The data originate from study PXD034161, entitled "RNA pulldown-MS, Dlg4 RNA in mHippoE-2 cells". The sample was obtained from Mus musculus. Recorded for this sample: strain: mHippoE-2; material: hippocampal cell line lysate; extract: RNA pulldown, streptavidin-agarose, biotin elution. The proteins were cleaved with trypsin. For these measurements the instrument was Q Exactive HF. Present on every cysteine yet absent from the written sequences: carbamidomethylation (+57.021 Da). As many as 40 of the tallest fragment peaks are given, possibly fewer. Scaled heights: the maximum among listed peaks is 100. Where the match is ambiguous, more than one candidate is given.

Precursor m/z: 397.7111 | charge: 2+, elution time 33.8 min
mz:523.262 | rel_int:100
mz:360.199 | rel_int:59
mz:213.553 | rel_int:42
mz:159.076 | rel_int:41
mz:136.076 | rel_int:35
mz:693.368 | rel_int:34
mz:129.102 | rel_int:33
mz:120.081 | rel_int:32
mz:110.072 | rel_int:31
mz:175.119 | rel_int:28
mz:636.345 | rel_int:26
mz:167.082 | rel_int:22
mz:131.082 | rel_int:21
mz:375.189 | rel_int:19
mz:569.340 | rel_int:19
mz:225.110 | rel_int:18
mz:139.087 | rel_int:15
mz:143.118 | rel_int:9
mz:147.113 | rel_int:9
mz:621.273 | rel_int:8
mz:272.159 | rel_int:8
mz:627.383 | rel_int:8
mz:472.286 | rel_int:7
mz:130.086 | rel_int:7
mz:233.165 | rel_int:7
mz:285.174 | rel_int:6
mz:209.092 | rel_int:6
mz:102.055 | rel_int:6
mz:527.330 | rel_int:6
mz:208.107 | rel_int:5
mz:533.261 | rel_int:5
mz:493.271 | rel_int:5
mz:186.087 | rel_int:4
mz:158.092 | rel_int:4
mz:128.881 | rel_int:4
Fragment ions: 175.119 is y1 +R, 360.199 is y3 +GQ, 523.262 is y4 +Y, 636.345 is y5 +L, 693.368 is y6 +G, 159.076 is b2 +TG, 272.159 is b3 +L, 158.092 is y1-NH3, 131.082 is a2, 186.087 is internal GQ, 136.076 is imm Y
ID: TGLYGQR (almost certain, 99%)
Matched intensity: 52%
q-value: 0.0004
Protein: DNA-binding protein SMUBP-2 (Ighmbp2, P40694)
Precursor neutral mass: 793.408 Da